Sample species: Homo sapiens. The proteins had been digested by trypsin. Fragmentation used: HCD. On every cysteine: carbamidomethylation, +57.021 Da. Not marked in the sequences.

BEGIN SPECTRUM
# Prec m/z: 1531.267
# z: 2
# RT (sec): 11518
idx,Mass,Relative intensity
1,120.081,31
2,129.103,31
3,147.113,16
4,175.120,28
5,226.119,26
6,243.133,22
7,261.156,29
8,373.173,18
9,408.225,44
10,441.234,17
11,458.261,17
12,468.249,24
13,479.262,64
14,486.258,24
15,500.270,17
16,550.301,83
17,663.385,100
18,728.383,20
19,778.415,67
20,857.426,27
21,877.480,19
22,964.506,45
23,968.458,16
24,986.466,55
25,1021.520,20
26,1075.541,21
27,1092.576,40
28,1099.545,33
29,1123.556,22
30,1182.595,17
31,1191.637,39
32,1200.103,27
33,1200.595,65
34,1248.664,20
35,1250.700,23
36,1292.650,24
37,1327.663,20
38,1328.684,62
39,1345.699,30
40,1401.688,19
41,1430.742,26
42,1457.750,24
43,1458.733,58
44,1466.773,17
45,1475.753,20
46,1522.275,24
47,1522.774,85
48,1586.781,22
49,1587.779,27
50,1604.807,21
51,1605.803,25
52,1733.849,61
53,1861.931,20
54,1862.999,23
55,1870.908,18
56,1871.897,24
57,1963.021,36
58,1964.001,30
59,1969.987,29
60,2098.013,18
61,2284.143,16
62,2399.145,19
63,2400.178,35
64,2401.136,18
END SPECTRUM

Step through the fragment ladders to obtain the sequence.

Precursor m/z 1531.267 at 2+ works out to 3060.519 Da neutral mass.

y series, C-terminal end first, starting from the mass of water plus a proton (19.018):
y1 147.113: +128.095 = K
y2 261.156: +114.043 = N
y3 408.225: +147.069 = F
y4 479.262: +71.037 = A
y5 550.301: +71.039 = A
y6 663.385: +113.084 = L/I
y7 778.415: +115.030 = D
y8 877.480: +99.065 = V
y9 964.506: +87.026 = S
y10 1092.576: +128.070 = Q
y11 1191.637: +99.061 = V
y13 1457.750: +266.113 = a gap that may be E + H (this step gives no order)
y14 1586.781: +129.031 = E
y16 1861.931: +275.150 = a gap that may be F + K, or K + M(+15.99) (this step gives no order)
Last y -> MH+ (whole peptide): 1199.60 = a stretch that the mass alone does not identify

The b series goes from the N-terminus, and its starting value is a proton (1.007):
b? 373.173: +372.166 = perhaps W + W
b? 486.258: +113.085 = L/I
b? 728.383: +242.125 = a gap that may be E + L/I, or K + N (this step gives no order)
b? 857.426: +129.043 = E
b? 986.466: +129.040 = E
b? 1099.545: +113.079 = L/I
b? 1200.595: +101.050 = T
b? 1328.684: +128.089 = K
b? 1475.753: +147.069 = F
b? 1604.807: +129.054 = E
b? 1733.849: +129.042 = E
b? 1870.908: +137.059 = H
b? 1969.987: +99.079 = V
b? 2284.143: +314.156 = a gap that may be K + W, or Q + W (this step gives no order)

Partial sequence: [gap 372.166]L[gap 242.125]EELTKFEEHVQSVDLAAFNK. I and L are not distinguished.

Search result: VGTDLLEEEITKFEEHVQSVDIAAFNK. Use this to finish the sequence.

VGTD accounts for the 372.166 gap (calc. 372.164).
LE accounts for the 242.125 gap (calc. 242.127).
Calculated mass 3060.529 Da; observed 3060.519 Da.

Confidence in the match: 0.99
Peak annotations: y6 (663.39), precursor-NH3++ (1522.77), y5 (550.30), y7 (778.42), b11 (1200.60), y4 (479.26), b12 (1328.68), b15 (1733.85), b13-NH3 (1458.73), b9 (986.47), y9 (964.51), y3 (408.23), y10 (1092.58), y11 (1191.64), y17 (1963.02), b10 (1099.55), a2 (129.10), F immonium (120.08), b17 (1969.99), y2 (261.16), b14-NH3 (1587.78), b8 (857.43), b21++ (1200.10), b14 M+1 (1605.80), b5 (486.26), y13 (1457.75), b16 M+1 (1871.90), b5-H2O (468.25), precursor-H2O++ (1522.28), int. LE (243.13), y14 (1586.78), b14 (1604.81), y10-NH3 (1075.54), b24++ (1327.66), b13 (1475.75), y16 (1861.93), b7 (728.38), y8 (877.48), b21 (2399.15), b18 (2098.01), b16 (1870.91), b4 (373.17), b11-H2O (1182.60), a5 (458.26), y1 (147.11), b9-H2O (968.46), b20 (2284.14)